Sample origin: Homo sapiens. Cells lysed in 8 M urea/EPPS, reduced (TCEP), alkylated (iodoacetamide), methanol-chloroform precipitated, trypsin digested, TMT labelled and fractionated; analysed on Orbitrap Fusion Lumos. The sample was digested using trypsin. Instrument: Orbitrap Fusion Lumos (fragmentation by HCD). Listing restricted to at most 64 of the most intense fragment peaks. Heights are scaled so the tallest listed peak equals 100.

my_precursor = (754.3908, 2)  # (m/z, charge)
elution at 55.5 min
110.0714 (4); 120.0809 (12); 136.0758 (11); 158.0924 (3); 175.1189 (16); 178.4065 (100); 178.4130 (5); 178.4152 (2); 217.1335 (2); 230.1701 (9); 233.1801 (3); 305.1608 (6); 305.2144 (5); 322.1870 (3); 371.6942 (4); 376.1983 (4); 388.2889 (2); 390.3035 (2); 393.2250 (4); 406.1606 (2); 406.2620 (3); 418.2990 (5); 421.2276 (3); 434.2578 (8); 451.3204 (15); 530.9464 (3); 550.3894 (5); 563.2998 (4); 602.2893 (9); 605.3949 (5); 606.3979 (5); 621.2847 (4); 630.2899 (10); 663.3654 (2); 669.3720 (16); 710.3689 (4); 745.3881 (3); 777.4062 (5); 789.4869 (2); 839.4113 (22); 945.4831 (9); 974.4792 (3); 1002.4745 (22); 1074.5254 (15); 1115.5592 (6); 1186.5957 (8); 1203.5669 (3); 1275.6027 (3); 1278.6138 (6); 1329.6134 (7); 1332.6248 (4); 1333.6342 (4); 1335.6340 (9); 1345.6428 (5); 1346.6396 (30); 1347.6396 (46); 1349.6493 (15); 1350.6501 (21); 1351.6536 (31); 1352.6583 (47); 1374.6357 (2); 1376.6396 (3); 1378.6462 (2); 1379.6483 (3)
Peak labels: 120.0809 -> immonium F | 136.0758 -> immonium Y | 158.0924 -> y1-NH3 | 175.1189 -> y1 | 305.1608 -> y2-NH3 | 305.2144 -> tag ion | 322.1870 -> y2 | 376.1983 -> y3-NH3 | 393.2250 -> y3 | 406.1606 -> int EFE | 406.2620 -> a1 | 434.2578 -> b1 | 563.2998 -> b2 | 669.3720 -> y5 | 710.3689 -> b3 | 745.3881 -> prec-H2O++ | 839.4113 -> b4 | 945.4831 -> y7 | 974.4792 -> a5 | 1002.4745 -> b5 | 1074.5254 -> y8 | 1115.5592 -> b6 | 1186.5957 -> b7
Suggested sequence: (+304.21)-EEFEYIAFR
Confidence in the match: 0.99
Modified residues: a TMTpro tag on the N-terminus
Elemental formula: C65[13C]7H103N13[15N]2O20
Backbone bonds with an ion: 8 of 8
Protein match: Endoplasmic reticulum junction formation protein lunapark (LNPK, Q9C0E8)
Residues: 289-297
Taxon: Homo sapiens
Neutral mass: 1506.767 Da
Order not shown by the fragments: none